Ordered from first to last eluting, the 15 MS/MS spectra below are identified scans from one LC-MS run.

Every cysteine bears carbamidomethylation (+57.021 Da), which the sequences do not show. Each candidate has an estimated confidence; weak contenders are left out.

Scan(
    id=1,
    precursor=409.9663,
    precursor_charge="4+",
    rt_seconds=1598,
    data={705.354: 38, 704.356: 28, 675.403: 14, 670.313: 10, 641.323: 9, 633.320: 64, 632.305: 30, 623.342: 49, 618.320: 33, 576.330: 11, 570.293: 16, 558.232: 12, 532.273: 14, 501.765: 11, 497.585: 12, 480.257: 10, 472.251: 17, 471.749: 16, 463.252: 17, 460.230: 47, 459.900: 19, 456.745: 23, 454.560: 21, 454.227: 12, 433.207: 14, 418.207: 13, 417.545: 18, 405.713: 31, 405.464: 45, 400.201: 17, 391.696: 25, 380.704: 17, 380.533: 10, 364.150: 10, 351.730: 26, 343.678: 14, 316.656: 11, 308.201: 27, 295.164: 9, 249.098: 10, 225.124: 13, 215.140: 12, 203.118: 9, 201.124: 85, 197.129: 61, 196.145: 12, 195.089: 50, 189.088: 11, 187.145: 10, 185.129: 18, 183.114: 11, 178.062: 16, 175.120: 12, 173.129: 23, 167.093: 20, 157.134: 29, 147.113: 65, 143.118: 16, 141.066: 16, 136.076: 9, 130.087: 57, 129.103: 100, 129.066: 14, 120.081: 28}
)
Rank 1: QLQQHEEELRAQK - 90%
Chemical formula: C68H113N23O24; Precursor error: +2.0 ppm; Taxon: Mus musculus
Annotation: y1 147.113, y5++ 308.201, y8++ 501.765, y9++ 570.293, y9+++ 380.533, b12+++ 497.585, y1-H2O 129.103, y1-NH3 130.087, b2-NH3 225.124, b4-H2O 480.257, prec-H2O++++ 405.464, prec-NH3++++ 405.713

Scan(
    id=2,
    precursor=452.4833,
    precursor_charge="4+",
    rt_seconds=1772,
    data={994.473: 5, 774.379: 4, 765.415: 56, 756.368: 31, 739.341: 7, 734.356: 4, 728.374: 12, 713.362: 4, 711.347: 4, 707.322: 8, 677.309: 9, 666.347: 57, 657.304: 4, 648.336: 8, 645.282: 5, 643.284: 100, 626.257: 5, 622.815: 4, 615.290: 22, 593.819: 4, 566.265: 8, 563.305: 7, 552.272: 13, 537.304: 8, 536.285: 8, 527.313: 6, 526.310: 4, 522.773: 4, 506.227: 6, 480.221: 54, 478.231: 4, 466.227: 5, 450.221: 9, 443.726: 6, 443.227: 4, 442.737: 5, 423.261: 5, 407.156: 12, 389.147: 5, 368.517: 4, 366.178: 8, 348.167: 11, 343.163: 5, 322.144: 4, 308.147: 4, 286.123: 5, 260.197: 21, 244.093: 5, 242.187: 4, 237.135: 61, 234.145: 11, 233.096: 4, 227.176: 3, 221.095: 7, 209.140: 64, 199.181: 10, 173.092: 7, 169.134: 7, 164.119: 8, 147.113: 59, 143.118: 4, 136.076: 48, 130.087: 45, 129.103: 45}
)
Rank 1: AEHLRESNGHLISESK - 90%
Chemical formula: C75H123N25O27; Precursor error: +1.1 ppm; Taxon: Mus musculus
Annotation: y1 147.113, y2 234.145, y4 450.221, y5 563.305, b9 994.473, b10++ 566.265, b11++ 622.815, y1-H2O 129.103, y1-NH3 130.087, a2 173.092
Further peaks fit a co-eluting peptide: HVENYLK, 2+, precursor 451.74. Ions: b2 237.135, y2 260.197, b3 366.178, y3 423.261, b4 480.221, y4 537.304, b5 643.284, y5 666.347, b6 756.368, y6 765.415

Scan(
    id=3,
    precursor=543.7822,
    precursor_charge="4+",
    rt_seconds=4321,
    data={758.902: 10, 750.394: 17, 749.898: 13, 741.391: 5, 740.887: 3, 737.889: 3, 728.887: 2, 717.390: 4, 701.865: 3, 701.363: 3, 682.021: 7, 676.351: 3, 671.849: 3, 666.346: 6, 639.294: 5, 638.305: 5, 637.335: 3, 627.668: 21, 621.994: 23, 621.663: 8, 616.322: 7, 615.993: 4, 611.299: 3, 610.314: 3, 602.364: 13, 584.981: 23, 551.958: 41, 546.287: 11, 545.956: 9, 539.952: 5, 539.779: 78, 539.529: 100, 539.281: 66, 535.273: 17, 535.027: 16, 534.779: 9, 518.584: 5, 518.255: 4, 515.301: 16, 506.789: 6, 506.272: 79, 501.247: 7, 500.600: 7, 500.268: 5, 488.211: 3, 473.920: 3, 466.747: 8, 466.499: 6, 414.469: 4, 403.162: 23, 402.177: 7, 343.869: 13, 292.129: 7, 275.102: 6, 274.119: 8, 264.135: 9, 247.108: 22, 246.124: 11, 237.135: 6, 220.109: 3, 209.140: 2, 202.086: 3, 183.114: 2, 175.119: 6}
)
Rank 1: QYQVHPAFGDRRDGVISAR - 99%
Chemical formula: C94H146N32O28; Precursor error: +0.6 ppm; Taxon: Mus musculus
Annotation: y1 175.119, y6 602.364, y7 717.390, y9++ 515.301, y9+++ 343.869, y13+++ 473.920, y14++ 758.902, y14+++ 506.272, y15+++ 551.958, y16+++ 584.981, y17+++ 627.668, y18+++ 682.021, b2 292.129, y9-NH3++ 506.789, y12-NH3++ 666.346, y13-NH3++ 701.865, y14-H2O++ 749.898, y14-NH3++ 750.394, b2-H2O 274.119, b2-NH3 275.102, b3-H2O 402.177, b3-NH3 403.162, b4-H2O 501.247, b5-H2O 638.305, b5-NH3 639.294, a2 264.135, prec-H2O++++ 539.281, prec-NH3++++ 539.529, internal VH-CO 209.140, internal VH 237.135, internal PAFGD 488.211, prec-NH3++++ 13C 539.779

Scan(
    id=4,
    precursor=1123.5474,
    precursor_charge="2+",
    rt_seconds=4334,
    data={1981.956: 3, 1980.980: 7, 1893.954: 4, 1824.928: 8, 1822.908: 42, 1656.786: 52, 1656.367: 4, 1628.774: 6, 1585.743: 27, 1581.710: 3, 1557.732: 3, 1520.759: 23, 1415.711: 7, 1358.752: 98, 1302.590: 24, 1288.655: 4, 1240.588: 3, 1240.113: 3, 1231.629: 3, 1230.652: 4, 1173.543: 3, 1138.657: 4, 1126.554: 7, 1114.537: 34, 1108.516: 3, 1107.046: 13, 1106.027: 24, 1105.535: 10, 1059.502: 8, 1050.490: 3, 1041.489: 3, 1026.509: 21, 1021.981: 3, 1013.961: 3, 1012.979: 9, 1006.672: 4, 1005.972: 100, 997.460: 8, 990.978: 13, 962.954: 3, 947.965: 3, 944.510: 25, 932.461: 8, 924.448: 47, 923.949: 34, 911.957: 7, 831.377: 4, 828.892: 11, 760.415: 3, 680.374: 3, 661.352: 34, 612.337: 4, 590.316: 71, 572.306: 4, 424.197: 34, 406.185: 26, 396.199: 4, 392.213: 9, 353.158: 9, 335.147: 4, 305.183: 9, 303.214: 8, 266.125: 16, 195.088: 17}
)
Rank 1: GHASAPYFGREEPSVAPTSTGK - 99%
Chemical formula: C98H148N28O33; Precursor error: +1.7 ppm; Taxon: Mus musculus
Annotation: y3 305.183, y4 392.213, y6 590.316, y7 661.352, y8 760.415, y10 944.510, y14 1415.711, y17 1822.908, y17++ 911.957, y18 1893.954, y19 1980.980, y19++ 990.978, y20++ 1026.509, b2 195.088, b3 266.125, b4 353.158, b5 424.197, b8 831.377, b11 1173.543, b12 1302.590, b15 1585.743, b16 1656.786, b16++ 828.892, b20++ 1021.981, b21++ 1050.490, y6-H2O 572.306, b4-H2O 335.147, b5-H2O 406.185, b19-NH3++ 962.954, b20-H2O++ 1012.979, b21-H2O++ 1041.489, a5 396.199, prec-H2O++ 1114.537

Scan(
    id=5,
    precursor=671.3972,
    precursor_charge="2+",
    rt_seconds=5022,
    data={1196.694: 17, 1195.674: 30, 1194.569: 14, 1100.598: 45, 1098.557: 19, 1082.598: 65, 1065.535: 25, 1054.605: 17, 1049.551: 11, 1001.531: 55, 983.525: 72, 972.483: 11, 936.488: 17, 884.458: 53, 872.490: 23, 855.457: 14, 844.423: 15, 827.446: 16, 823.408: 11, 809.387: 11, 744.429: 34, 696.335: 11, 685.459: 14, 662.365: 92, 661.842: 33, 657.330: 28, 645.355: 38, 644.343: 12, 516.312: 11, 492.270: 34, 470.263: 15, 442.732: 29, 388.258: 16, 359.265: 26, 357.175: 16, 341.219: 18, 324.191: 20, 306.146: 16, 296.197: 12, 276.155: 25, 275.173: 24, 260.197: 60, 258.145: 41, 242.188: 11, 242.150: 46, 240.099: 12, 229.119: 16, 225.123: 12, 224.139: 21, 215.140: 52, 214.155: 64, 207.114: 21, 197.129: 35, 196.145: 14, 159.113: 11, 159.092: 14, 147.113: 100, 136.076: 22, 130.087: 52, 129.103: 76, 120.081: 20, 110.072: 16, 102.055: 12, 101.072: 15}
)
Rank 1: VRNATDAVGVVLK - 99%
Chemical formula: C58H104N18O18; Precursor error: +1.7 ppm; Taxon: Mus musculus
Annotation: y1 147.113, y2 260.197, y3 359.265, y7 685.459, b6 657.330, b8 827.446, b9 884.458, b9++ 442.732, b10 983.525, b10++ 492.270, b11 1082.598, b12 1195.674, y1-H2O 129.103, y1-NH3 130.087, y2-H2O 242.188, a11 1054.605
Further peaks fit a co-eluting peptide: QLVEQVEQIQK, 2+, precursor 671.37. Ions: b2 242.150, y2 275.173, b3 341.219, y3 388.258, b4 470.263, y4 516.312, y5 645.355, y6 744.429, y8 1001.531, y9 1100.598

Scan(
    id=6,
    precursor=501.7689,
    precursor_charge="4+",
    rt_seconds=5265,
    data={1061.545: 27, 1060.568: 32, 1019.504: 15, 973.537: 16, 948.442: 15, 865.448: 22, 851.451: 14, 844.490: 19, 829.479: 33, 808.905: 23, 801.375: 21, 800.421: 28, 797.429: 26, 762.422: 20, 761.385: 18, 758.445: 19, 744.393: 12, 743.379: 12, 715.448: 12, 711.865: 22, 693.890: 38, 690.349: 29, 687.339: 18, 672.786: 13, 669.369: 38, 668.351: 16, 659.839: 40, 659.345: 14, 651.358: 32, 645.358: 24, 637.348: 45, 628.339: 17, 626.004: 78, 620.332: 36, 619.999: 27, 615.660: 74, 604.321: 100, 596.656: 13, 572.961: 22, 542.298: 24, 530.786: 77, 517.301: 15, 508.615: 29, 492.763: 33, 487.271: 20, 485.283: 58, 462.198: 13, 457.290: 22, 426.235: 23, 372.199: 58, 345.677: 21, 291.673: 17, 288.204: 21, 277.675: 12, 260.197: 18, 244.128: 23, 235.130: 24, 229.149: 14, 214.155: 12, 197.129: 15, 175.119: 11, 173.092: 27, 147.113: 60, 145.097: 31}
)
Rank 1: GASRIPSQFSEEERVAIK - 99%
Chemical formula: C86H142N26O29; Precursor error: +1.4 ppm; Taxon: Mus musculus
Annotation: y1 147.113, y2 260.197, y6 715.448, y7 844.490, y8 973.537, y8++ 487.271, y9 1060.568, y9++ 530.786, y10++ 604.321, y11++ 668.351, y12++ 711.865, y16+++ 626.004, b4 372.199, b5 485.283, b6++ 291.673, b7 669.369, b8 797.429, y11-H2O++ 659.345, y11-NH3++ 659.839, b7-H2O 651.358, a5 457.290, internal IPSQ 426.235

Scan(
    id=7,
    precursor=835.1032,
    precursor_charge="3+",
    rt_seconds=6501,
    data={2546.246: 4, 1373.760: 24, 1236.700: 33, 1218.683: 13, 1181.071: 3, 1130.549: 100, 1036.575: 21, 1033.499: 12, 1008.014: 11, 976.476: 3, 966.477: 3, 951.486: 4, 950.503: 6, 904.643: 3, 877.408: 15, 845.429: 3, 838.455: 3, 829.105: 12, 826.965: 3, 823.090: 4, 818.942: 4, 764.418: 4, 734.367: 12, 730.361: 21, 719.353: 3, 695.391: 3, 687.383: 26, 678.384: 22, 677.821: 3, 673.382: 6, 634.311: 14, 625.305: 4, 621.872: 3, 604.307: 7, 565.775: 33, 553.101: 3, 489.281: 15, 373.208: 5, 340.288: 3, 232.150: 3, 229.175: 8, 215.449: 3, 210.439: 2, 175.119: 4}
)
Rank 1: VPREQIVVDLSHPGVSADDQVSR - 90%
Chemical formula: C106H175N33O37; Precursor error: +2.0 ppm; Taxon: Mus musculus
Annotation: y1 175.119, y4 489.281, y5 604.307, y8 877.408, y9 976.476, y10 1033.499, y11 1130.549, y11++ 565.775, y12++ 634.311, y13++ 677.821, y14++ 734.367, b9 1036.575, b11 1236.700, b12 1373.760, b12++ 687.383, b14++ 764.418, b18++ 950.503, b19++ 1008.014, y12-H2O++ 625.305, b11-H2O 1218.683, b12-H2O++ 678.384, prec-H2O+++ 829.105

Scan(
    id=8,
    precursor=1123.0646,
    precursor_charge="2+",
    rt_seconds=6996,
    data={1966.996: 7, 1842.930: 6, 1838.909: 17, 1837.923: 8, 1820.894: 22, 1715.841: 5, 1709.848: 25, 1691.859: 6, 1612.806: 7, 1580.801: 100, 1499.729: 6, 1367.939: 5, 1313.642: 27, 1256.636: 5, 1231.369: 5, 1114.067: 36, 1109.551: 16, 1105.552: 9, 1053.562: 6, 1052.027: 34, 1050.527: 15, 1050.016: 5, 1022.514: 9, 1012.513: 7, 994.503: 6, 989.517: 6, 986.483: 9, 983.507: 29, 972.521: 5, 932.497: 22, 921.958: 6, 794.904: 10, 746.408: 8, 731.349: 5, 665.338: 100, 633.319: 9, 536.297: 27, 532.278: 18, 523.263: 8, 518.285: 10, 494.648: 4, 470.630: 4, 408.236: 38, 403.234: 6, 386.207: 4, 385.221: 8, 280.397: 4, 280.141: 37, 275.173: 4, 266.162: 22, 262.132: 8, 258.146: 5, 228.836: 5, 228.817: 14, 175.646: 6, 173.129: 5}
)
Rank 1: AAHKQEPGLGFSFELTEQQK - 99%
Chemical formula: C100H153N27O32; Precursor error: -1.3 ppm; Taxon: Mus musculus
Annotation: y2 275.173, y3 403.234, y4 532.278, y5 633.319, y6 746.408, y8 1022.514, y9 1109.551, y10 1256.636, y11 1313.642, y14 1580.801, y15 1709.848, y16 1837.923, y17++ 983.507, y18++ 1052.027, b3 280.141, b4 408.236, b5 536.297, b6 665.338, b9 932.497, b10 989.517, b14 1499.729, b15 1612.806, b17 1842.930, b17++ 921.958, b19++ 1050.016, y2-NH3 258.146, y3-H2O 385.221, y3-NH3 386.207, y15-H2O 1691.859, y16-NH3 1820.894, b3-H2O 262.132, b5-H2O 518.285, prec-H2O++ 1114.067, internal HK 266.162, internal HKQE 523.263

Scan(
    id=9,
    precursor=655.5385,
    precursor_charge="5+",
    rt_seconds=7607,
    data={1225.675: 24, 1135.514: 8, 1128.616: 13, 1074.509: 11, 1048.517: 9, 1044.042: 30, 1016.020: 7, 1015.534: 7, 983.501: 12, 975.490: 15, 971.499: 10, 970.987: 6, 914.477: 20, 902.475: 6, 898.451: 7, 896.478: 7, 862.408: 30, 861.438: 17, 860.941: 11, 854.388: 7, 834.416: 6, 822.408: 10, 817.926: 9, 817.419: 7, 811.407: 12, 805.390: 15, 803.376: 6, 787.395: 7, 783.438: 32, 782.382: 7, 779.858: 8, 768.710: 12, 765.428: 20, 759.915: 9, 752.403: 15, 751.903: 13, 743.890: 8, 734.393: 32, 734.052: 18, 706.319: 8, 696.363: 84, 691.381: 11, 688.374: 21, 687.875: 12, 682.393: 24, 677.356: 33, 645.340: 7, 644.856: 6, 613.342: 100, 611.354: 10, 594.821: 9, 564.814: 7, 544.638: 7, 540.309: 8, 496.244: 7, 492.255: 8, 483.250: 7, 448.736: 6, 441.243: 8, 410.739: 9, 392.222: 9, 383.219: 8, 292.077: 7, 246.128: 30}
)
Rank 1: ASGKPVAATMCIGPEGDLHGVPPGECAVRLVK - 90%
Chemical formula: C140H233N41O43S3; Precursor error: +2.8 ppm; Taxon: Mus musculus
Annotation: y10 1128.616, y10++ 564.814, y11 1225.675, y11++ 613.342, y13++ 691.381, y14++ 759.915, y15+++ 544.638, y17++ 902.475, y19++ 1015.534, y19+++ 677.356, y20++ 1044.042, y20+++ 696.363, y21+++ 734.052, y22+++ 787.395, b5 441.243, b6 540.309, b7 611.354, b8 682.393, b9 783.438, b9++ 392.222, b10 914.477, b11 1074.509, b9-H2O 765.428, b9-H2O++ 383.219, b10-H2O 896.478, b10-H2O++ 448.736, internal MC 292.077, y21+++ 13C 734.393

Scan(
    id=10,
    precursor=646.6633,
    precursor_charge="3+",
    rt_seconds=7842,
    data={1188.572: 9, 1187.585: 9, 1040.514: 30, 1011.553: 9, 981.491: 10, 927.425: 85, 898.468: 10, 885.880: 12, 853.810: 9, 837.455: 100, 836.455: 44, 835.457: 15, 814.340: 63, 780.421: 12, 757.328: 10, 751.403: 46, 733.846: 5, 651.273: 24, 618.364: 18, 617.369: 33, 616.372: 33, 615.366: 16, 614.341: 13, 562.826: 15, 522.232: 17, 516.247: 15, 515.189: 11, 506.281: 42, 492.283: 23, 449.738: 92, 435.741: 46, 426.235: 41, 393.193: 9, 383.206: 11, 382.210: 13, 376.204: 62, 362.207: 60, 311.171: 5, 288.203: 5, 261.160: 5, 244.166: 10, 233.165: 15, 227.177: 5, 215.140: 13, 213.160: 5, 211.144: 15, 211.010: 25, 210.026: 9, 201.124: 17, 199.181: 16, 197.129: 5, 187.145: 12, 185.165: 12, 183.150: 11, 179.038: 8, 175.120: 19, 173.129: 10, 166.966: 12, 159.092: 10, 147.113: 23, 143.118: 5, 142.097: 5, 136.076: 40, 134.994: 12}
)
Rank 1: VNRPFHFIIYEEMSR - 99%
Chemical formula: C89H132N24O23S; Precursor error: +3.2 ppm; Taxon: Mus musculus
Annotation: y1 175.120, y3 393.193, y4 522.232, y5 651.273, y6 814.340, y7 927.425, y8 1040.514, y9 1187.585, b5 614.341, b6 751.403, b6++ 376.204, b7 898.468, b7++ 449.738, b8 1011.553, b8++ 506.281, b9++ 562.826, internal II-CO 199.181, internal II 227.177, internal FI-CO 233.165, internal FI 261.160, imm Y 136.076

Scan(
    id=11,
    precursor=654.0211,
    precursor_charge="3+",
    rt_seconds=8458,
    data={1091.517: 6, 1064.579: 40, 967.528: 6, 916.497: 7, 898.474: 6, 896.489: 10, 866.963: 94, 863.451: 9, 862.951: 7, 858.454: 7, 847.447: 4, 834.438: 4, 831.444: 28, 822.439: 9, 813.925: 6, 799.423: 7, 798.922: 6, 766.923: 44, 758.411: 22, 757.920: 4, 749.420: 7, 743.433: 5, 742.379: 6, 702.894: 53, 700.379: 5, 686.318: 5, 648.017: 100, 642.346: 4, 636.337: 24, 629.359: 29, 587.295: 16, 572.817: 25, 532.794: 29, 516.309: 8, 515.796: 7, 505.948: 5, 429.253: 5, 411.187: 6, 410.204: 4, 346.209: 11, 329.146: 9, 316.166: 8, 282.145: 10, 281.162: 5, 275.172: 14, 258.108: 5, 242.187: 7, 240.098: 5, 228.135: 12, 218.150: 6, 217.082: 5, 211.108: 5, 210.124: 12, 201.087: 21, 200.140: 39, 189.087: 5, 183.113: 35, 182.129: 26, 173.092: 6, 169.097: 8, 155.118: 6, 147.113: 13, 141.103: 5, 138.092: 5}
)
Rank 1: QVAEQFLNMRGGLGLAGAK - 99%
Chemical formula: C85H142N26O25S; Precursor error: +2.8 ppm; Taxon: Mus musculus
Annotation: y1 147.113, y2 218.150, y3 275.172, y3++ 138.092, y4 346.209, y11++ 515.796, y12++ 572.817, y13++ 629.359, y14++ 702.894, y15++ 766.923, y16++ 831.444, y17++ 866.963, y18++ 916.497, b2 228.135, y15-NH3++ 758.411, y16-H2O++ 822.439, y17-NH3++ 858.454, b2-H2O 210.124, b2-NH3 211.108, b3-H2O 281.162, b3-NH3 282.145, b4-H2O 410.204, b4-NH3 411.187, b6-NH3 686.318, b14-H2O++ 742.379, b15-H2O++ 798.922, b16-H2O++ 834.438, b17-H2O++ 862.951, b18-H2O++ 898.474, a2 200.140, prec-H2O+++ 648.017, internal AE-CO 173.092, internal AE 201.087, internal EQ-H2O 240.098, internal EQ 258.108, internal AEQ 329.146, b15-H2O++ 13C 799.423, b17-H2O++ 13C 863.451

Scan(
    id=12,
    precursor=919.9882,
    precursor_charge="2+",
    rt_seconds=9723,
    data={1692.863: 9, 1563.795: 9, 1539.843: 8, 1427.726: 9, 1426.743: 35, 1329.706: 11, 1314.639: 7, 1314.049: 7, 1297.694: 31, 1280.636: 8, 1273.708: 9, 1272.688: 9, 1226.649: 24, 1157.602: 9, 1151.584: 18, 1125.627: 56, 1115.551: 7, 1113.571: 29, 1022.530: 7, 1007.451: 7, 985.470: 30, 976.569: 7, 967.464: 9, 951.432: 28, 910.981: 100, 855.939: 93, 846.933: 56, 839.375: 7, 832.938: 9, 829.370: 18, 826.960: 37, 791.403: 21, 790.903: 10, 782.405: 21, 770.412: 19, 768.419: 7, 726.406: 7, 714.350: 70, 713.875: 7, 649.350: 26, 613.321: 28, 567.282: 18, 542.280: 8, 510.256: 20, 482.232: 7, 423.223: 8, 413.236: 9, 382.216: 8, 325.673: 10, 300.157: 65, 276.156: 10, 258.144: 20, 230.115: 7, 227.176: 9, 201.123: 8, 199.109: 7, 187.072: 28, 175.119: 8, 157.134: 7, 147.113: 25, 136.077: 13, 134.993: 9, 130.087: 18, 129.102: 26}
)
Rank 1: GELLEAIKRDFGSFEK - 99%
Chemical formula: C83H131N21O26; Precursor error: +2.4 ppm; Taxon: Mus musculus
Annotation: y1 147.113, y2 276.156, y3 423.223, y4 510.256, y5 567.282, y6 714.350, y7 829.370, y8 985.470, y9 1113.571, y10 1226.649, y11 1297.694, y11++ 649.350, y12 1426.743, y12++ 713.875, y13 1539.843, y13++ 770.412, y14++ 826.960, b2 187.072, b3 300.157, b4 413.236, b5 542.280, b6 613.321, b7 726.406, b10 1125.627, b11 1272.688, b12 1329.706, b14 1563.795, b14++ 782.405, b15 1692.863, b15++ 846.933, y1-H2O 129.102, y1-NH3 130.087, y2-H2O 258.144, y8-H2O 967.464, prec-H2O++ 910.981, internal LL 227.176

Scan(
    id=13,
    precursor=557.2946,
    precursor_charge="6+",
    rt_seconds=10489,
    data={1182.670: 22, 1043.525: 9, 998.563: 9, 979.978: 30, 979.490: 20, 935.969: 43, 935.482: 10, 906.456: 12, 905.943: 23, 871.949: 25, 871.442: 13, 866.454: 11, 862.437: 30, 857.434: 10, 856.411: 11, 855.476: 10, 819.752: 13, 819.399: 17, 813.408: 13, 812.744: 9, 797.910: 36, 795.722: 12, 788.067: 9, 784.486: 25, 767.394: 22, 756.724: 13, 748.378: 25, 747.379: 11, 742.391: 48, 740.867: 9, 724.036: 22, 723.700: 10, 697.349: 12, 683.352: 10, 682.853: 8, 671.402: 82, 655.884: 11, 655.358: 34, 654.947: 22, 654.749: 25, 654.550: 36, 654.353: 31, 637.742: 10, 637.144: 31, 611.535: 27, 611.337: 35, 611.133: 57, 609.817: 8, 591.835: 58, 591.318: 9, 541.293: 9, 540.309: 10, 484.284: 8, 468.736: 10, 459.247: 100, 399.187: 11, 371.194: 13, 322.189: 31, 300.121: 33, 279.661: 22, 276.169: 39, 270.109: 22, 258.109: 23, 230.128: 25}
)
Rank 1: ASEPAGGPRREDIVDTMVFKPSDVLLVHFR - 90%
Chemical formula: C148H236N42O44S; Precursor error: -0.1 ppm; Taxon: Mus musculus
Annotation: y2 322.189, y3 459.247, y3++ 230.128, y4++ 279.661, y5 671.402, y6 784.486, y10 1182.670, y10++ 591.835, y11++ 655.884, b23+++ 819.399, y4-H2O 540.309, y4-NH3 541.293, b3-H2O 270.109, internal PSD 300.121, internal PSDV 399.187

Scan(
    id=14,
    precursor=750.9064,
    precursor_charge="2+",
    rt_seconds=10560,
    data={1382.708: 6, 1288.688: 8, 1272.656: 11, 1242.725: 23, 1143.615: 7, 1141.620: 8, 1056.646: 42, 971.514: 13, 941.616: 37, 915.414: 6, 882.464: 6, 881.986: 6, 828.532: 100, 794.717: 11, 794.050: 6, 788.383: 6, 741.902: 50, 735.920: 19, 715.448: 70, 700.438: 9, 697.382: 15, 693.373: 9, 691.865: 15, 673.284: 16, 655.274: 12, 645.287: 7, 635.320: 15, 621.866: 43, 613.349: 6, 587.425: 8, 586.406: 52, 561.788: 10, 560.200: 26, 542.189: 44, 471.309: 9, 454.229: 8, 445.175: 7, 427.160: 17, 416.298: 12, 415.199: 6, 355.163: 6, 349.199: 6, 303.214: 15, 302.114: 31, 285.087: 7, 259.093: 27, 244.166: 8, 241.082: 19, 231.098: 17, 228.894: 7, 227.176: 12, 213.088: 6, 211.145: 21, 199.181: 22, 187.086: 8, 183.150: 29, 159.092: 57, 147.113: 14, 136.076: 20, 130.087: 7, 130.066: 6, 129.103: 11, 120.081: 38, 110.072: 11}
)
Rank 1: EEWDIIEGLIRK - 99%
Chemical formula: C68H109N17O21; Precursor error: -0.1 ppm; Taxon: Mus musculus
Annotation: y1 147.113, y2 303.214, y3 416.298, y5 586.406, y6 715.448, y7 828.532, y8 941.616, y8++ 471.309, y9 1056.646, y10 1242.725, y10++ 621.866, b2 259.093, b3 445.175, b4 560.200, b5 673.284, b7 915.414, y1-H2O 129.103, y1-NH3 130.087, y10-NH3++ 613.349, b2-H2O 241.082, b3-H2O 427.160, b4-H2O 542.189, b5-H2O 655.274, a2 231.098, a5 645.287, prec-H2O++ 741.902, internal II-CO 199.181, internal II 227.176, internal WD 302.114, internal WDI 415.199, imm W 159.092

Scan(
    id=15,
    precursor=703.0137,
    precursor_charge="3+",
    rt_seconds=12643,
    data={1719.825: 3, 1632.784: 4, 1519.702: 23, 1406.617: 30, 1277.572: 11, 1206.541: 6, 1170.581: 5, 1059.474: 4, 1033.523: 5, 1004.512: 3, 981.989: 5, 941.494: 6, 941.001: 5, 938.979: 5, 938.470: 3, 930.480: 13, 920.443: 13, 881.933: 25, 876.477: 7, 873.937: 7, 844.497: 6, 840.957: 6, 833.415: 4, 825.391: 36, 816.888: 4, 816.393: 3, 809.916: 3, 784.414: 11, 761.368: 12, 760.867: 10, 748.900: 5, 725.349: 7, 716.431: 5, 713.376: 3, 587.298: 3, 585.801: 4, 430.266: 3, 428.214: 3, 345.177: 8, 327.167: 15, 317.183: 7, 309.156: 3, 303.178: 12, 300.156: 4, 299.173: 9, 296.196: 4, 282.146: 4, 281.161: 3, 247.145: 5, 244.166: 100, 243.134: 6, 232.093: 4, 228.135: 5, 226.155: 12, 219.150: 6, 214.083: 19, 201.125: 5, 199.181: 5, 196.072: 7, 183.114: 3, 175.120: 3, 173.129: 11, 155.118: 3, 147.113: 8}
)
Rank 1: GSSLIEAFETWRNWADPK - 90%
Chemical formula: C96H139N25O29; Precursor error: +1.1 ppm; Taxon: Mus musculus
Annotation: y1 147.113, y2 244.166, y11++ 725.349, y12++ 760.867, y13++ 825.391, y14++ 881.933, y15++ 938.470, y16++ 981.989, b3 232.093, b4 345.177, b6 587.298, y2-H2O 226.155, y13-H2O++ 816.393, b3-H2O 214.083, b4-H2O 327.167, a4 317.183, internal SL-CO 173.129, internal SL-H2O 183.114, internal SL 201.125, internal IE 243.134, y12++ 13C 761.368, y13-H2O++ 13C 816.888, y15++ 13C 938.979
Further peaks fit a co-eluting peptide: GAVEALAAALAHISGATSVDQR, 3+, precursor 703.38. Ions: y1 175.120, b3 228.135, y2 303.178, b5 428.214, y8 833.415, y9 920.443, y10 1033.523, y11 1170.581

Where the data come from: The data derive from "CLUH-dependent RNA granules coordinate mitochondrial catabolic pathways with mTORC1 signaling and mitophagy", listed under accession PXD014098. In terms of species, the sample is from Mus musculus. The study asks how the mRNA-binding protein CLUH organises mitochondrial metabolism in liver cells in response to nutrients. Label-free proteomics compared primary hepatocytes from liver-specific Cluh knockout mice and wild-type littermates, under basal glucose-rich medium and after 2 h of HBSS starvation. The sample: material: primary hepatocytes; genotype: liver-specific Cluh knockout. The protease here was trypsin. Instrument: Q Exactive; fragmentation: HCD.